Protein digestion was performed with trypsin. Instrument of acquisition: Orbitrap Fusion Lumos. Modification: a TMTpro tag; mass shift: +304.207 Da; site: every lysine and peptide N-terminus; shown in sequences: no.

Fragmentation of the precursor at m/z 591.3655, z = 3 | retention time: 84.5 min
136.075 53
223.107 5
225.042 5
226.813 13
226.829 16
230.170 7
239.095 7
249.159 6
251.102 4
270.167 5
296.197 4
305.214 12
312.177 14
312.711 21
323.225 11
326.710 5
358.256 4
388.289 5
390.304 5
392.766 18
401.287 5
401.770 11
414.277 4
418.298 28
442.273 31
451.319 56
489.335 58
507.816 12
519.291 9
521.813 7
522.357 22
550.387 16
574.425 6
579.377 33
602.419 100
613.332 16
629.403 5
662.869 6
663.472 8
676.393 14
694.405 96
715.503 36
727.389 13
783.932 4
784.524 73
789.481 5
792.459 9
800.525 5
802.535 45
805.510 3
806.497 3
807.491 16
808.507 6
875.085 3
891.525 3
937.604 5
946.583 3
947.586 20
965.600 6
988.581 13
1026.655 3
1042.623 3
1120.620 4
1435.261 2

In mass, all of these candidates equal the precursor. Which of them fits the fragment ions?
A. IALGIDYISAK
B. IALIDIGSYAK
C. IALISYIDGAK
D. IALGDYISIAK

The answer is C, IALISYIDGAK. Matches (b and y ions) = 5 for A, 6 for B, 11 for C and 5 for D.

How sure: very high
Fragment ions:
| m/z | ion |
|---|---|
| 136.075 | immonium Y |
| 223.107 | SY-CO internal |
| 251.102 | SY internal |
| 305.214 | cleaved tag |
| 390.304 | a1 |
| 418.298 | b1 |
| 451.319 | y1 |
| 489.335 | b2 |
| 522.357 | y2 |
| 574.425 | a3 |
| 579.377 | y3 |
| 602.419 | b3 |
| 676.393 | y4-H2O |
| 694.405 | y4 |
| 715.503 | b4 |
| 784.524 | b5-H2O |
| 789.481 | y5-H2O |
| 802.535 | b5 |
| 807.491 | y5 |
| 937.604 | a6 |
| 947.586 | b6-H2O |
| 965.600 | b6 |